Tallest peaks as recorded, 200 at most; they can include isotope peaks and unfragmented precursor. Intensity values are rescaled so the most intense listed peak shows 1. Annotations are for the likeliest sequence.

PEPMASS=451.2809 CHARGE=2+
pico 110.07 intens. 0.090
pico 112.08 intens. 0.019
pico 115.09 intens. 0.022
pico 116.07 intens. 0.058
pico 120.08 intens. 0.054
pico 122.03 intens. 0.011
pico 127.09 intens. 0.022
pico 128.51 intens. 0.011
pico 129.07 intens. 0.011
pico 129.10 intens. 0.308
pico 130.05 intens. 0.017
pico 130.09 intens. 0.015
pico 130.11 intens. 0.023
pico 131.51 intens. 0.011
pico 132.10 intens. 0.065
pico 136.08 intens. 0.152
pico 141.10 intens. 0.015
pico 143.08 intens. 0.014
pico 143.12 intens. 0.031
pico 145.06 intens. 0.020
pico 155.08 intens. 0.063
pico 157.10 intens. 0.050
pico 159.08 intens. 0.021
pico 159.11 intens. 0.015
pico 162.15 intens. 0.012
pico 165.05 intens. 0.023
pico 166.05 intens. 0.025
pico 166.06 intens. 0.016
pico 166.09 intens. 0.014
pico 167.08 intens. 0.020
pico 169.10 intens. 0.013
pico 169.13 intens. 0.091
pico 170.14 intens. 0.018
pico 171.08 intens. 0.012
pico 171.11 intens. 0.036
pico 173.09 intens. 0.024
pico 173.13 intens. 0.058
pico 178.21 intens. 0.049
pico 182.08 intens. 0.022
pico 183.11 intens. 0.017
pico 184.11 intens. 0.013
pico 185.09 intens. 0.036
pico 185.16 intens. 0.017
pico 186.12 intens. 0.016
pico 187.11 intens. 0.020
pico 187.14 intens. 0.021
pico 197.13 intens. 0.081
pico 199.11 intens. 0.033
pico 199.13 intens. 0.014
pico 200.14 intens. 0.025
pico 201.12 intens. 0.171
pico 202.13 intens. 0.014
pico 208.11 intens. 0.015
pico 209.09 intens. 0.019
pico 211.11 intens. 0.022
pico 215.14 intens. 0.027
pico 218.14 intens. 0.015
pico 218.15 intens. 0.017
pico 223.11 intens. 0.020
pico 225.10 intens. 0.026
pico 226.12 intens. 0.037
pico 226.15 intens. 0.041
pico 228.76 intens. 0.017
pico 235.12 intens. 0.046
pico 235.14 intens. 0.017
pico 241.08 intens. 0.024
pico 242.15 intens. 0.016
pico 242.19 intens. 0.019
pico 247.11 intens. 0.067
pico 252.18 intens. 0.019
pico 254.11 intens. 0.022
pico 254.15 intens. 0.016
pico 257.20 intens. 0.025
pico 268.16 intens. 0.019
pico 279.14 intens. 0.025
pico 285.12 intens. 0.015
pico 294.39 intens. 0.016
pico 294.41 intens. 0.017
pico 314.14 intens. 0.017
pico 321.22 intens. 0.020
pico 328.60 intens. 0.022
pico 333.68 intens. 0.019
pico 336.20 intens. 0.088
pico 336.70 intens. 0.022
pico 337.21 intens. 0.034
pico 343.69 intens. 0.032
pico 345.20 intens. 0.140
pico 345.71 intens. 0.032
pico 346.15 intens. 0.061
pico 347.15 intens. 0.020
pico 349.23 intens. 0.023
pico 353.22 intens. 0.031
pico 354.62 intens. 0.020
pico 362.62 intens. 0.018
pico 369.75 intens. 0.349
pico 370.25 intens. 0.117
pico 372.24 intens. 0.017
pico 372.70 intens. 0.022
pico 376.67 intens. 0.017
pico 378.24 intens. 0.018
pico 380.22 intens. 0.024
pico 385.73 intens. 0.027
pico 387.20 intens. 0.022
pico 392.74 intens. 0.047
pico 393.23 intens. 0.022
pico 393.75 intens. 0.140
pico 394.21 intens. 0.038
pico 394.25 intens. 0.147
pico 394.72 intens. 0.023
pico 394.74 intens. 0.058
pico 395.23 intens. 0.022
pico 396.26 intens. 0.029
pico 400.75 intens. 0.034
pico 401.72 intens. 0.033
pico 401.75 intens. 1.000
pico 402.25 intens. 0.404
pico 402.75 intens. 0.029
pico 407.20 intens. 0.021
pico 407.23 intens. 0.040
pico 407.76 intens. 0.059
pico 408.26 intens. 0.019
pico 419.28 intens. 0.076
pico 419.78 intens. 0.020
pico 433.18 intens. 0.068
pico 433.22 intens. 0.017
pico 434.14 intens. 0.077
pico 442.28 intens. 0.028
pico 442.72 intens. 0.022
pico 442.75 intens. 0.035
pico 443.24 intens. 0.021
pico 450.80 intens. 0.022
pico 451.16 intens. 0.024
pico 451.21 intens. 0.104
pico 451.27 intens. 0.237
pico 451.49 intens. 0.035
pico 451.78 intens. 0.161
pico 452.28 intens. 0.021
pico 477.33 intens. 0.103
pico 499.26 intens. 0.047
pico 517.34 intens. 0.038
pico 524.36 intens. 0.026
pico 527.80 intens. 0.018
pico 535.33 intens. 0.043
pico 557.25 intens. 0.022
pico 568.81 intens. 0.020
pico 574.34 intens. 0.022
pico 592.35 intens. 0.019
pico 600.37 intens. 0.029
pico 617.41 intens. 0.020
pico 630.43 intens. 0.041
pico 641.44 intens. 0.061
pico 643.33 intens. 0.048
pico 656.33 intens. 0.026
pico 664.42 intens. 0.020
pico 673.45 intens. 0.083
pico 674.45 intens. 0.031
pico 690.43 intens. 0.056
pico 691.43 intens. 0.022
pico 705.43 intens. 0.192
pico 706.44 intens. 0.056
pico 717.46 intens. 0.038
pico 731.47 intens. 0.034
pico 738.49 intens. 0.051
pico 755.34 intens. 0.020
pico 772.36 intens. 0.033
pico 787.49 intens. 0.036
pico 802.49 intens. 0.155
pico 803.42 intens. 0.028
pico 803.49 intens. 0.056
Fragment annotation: 132.10 (y1 +L), 279.14 (y2 +M(ox)), 407.23 (y3 +K), 535.33 (y4 +K), 268.16 (y4++), 705.43 (y6 +GL), 353.22 (y6++), 802.49 (y7 +P), 401.75 (y7++), 197.13 (b2 +VP), 254.15 (b3 +G), 385.73 (b7++), 215.14 (y2-CH4SO), 641.44 (y6-CH4SO), 321.22 (y6-CH4SO++), 738.49 (y7-CH4SO), 369.75 (y7-CH4SO++), 393.23 (y7-NH3++), 349.23 (b4-H2O), 169.13 (a2), 226.15 (a3), 419.28 (precursor-CH4SO++), 442.28 (precursor-H2O++), 396.26 (int. PGLK), 524.36 (int. PGLKK), 170.14 (a2 isotope), 370.25 (y7-CH4SO++ isotope), 402.25 (y7++ isotope), 402.75 (y7++ 2nd isotope), 419.78 (precursor-CH4SO++ isotope), 706.44 (y6 isotope), 803.49 (y7 isotope)
Proposed peptide: VPGLKKM(ox)L, very strong
Matched intensity: 38%; Bond coverage: 7 of 7; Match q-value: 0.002; Precursor neutral mass: 900.547 Da; Residues the ladder does not order: none

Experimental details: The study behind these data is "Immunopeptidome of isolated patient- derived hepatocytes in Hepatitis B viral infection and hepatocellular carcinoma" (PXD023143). The sample analysed here came from Homo sapiens. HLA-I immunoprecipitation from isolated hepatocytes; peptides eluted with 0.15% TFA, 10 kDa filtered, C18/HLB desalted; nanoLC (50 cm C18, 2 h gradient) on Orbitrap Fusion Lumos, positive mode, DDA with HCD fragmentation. Experimental condition: extract: HLA-I bound peptides (immunoprecipitation). There was no protease digestion in this experiment. Acquisition details: instrument Orbitrap Fusion Lumos, fragmentation HCD.